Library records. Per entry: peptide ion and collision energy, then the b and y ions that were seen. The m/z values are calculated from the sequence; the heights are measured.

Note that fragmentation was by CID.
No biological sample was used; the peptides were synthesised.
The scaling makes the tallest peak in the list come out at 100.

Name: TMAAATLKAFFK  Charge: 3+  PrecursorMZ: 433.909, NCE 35
233.095 7 b2
498.797 4 y9^2
534.316 100 y10^2
599.836 6 y11^2

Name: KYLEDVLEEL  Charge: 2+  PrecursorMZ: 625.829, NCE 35
261.145 15 y2
292.166 2 b2
374.697 2 b6^2
390.187 12 y3
405.250 8 b3
431.239 2 b7^2
495.761 24 b8^2
503.271 26 y4
534.292 15 b4
560.282 100 b9^2
602.340 9 y5
649.319 7 b5
717.367 7 y6
748.388 34 b6
846.409 7 y7
861.472 56 b7
959.493 3 y8
990.514 81 b8
1119.557 43 b9

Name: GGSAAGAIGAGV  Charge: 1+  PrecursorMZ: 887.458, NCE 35
416.250 19 y5
472.215 14 b7
487.287 5 y6
544.309 14 y7
585.299 67 b8
615.346 12 y8
642.321 24 b9
686.383 3 y9
713.358 100 b10
770.379 55 b11
773.415 3 y10

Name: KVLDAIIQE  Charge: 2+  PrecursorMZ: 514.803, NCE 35
148.060 6 y1
228.171 4 b2
228.644 1 b4^2
276.119 42 y2
341.255 13 b3
377.247 17 b7^2
389.203 46 y3
441.276 33 b8^2
456.282 11 b4
502.287 29 y4
527.319 26 b5
573.324 7 y5
640.403 87 b6
688.351 12 y6
753.487 100 b7
801.435 7 y7
881.545 64 b8
900.504 2 y8

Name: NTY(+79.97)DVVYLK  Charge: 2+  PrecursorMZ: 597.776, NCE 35
216.098 19 b2
260.197 18 y2
261.668 1 y4^2
423.260 99 y3
459.128 8 b3
490.230 4 y7^2
522.329 41 y4
540.754 89 y8^2
574.154 13 b4
621.397 18 y5
673.223 15 b5
736.424 29 y6
772.291 19 b6
935.355 8 b7
979.454 100 y7
1048.439 6 b8
1080.501 2 y8

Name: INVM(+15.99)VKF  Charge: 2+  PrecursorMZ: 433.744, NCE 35
166.086 48 y1
228.134 53 b2
294.181 16 y2
320.180 7 y5^2
327.203 15 b3
351.204 31 b6^2
377.202 6 y6^2
393.250 19 y3
474.238 11 b4
540.285 32 y4
573.307 40 b5
639.353 100 y5
701.401 57 b6
753.396 30 y6

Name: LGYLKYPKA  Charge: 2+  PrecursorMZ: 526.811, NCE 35
171.113 7 b2
218.150 10 y2
303.684 2 y5^2
315.203 27 y3
334.176 49 b3
360.226 5 y6^2
369.713 4 b6^2
418.239 8 b7^2
441.758 100 y7^2
447.260 25 b4
470.269 98 y8^2
478.266 51 y4
482.287 62 b8^2
575.355 11 b5
606.361 70 y5
719.445 55 y6
738.419 39 b6
835.471 17 b7
882.508 17 y7
939.530 14 y8

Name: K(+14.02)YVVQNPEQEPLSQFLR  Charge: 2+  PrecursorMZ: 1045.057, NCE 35
405.250 5 b3
435.271 2 y3
504.318 8 b4
563.330 2 y4
615.312 2 b10^2
632.377 14 b5
650.362 5 y5
729.373 8 y12^2
746.420 28 b6
842.936 2 y14^2
843.472 3 b7
860.499 48 y7
972.515 10 b8
974.002 1 y16^2
989.541 12 y8
1100.573 9 b9
1117.600 16 y9
1229.616 27 b10
1246.643 5 y10
1326.669 4 b11
1343.695 100 y11
1439.753 6 b12
1457.738 36 y12
1526.785 2 b13
1585.797 17 y13
1654.844 2 b14
1684.865 15 y14
1783.934 8 y15
1801.912 1 b15
1914.996 4 b16
1946.997 2 y16

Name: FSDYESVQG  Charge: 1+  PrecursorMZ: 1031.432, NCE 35
350.135 1 b3
390.198 2 y4
513.198 2 b4
519.241 3 y5
642.241 21 b5
682.304 4 y6
729.273 15 b6
828.341 100 b7
884.363 2 y8
956.400 76 b8

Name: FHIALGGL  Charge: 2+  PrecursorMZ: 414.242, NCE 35
132.102 29 y1
189.123 29 y2
246.145 50 y3
285.135 10 b2
348.695 15 b7^2
359.229 28 y4
398.219 18 b3
430.266 15 y5
469.256 30 b4
543.350 9 y6
582.340 100 b5
639.361 56 b6
696.383 96 b7

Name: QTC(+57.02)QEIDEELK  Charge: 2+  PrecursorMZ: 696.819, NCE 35
260.197 11 y2
389.239 11 y3
390.144 5 b3
502.251 5 y8^2
518.282 32 y4
582.266 21 y9^2
632.790 16 y10^2
633.309 100 y5
647.245 5 b5
746.393 53 y6
875.436 42 y7
1003.494 21 y8
1004.399 16 b8
1163.525 16 y9

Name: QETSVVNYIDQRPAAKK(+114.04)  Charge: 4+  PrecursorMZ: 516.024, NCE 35
258.108 1 b2
261.156 5 y1
314.692 2 y5^2
343.193 4 y8^3
380.888 16 y9^3
389.251 2 y2
392.743 3 y6^2
435.242 16 y10^3
446.188 3 b4
456.772 58 y7^2
460.288 2 y3
473.256 54 y11^3
506.279 28 y12^3
539.302 3 y13^3
545.257 22 b5
568.313 1 y14^3
570.828 100 y9^2
601.995 3 y15^3
628.378 5 y5
644.325 18 b6
645.009 5 y16^3
652.359 31 y10^2
709.381 60 y11^2
717.355 2 b12^2
758.368 19 b7
758.915 9 y12^2
921.431 7 b8

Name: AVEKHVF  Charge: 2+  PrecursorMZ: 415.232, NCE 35
166.086 62 y1
171.113 35 b2
214.629 1 b4^2
265.155 39 y2
265.658 5 y4^2
283.158 11 b5^2
300.155 7 b3
330.179 14 y5^2
332.692 81 b6^2
379.713 42 y6^2
402.214 17 y3
428.250 7 b4
530.309 28 y4
565.309 56 b5
659.351 100 y5
664.378 69 b6
758.420 2 y6